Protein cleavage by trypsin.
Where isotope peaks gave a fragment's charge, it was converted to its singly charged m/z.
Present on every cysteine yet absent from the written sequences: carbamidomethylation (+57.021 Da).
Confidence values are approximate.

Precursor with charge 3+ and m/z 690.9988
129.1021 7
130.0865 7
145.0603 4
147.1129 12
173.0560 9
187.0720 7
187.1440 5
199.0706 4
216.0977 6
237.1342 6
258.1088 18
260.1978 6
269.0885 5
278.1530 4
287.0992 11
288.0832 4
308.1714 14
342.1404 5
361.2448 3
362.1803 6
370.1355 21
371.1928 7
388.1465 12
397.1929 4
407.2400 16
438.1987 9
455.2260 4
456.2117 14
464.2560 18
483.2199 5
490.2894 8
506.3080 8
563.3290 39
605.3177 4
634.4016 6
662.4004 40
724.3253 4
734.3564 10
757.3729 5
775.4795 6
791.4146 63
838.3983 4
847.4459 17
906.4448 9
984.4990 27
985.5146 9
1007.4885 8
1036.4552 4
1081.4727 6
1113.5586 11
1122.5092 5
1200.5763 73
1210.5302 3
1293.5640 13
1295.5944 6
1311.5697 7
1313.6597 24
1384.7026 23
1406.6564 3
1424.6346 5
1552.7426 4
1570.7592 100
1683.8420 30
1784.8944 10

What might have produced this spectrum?
DGNTLGEAISEHLEDETIK - 99%

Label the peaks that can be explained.
y1-H2O 129.1021 | y1-NH3 130.0865 | a2 145.0603 | y1 147.1129 | b2 173.0560 | int GE 187.0720 | int NT 216.0977 | y4-NH3++ 237.1342 | int GEA 258.1088 | y2 260.1978 | b3-H2O 269.0885 | b3 287.0992 | y3 361.2448 | b4-H2O 370.1355 | int LGEA 371.1928 | b4 388.1465 | b5-H2O 483.2199 | y4 490.2894 | y5 605.3177 | y6 734.3564 | y13++ 757.3729 | y7 847.4459 | y8 984.4990 | y10 1200.5763 | y11 1313.6597 | y12 1384.7026 | y14-H2O 1552.7426 | y14 1570.7592 | y15 1683.8420 | y16 1784.8944

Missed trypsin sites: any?
Missed cleavages: none.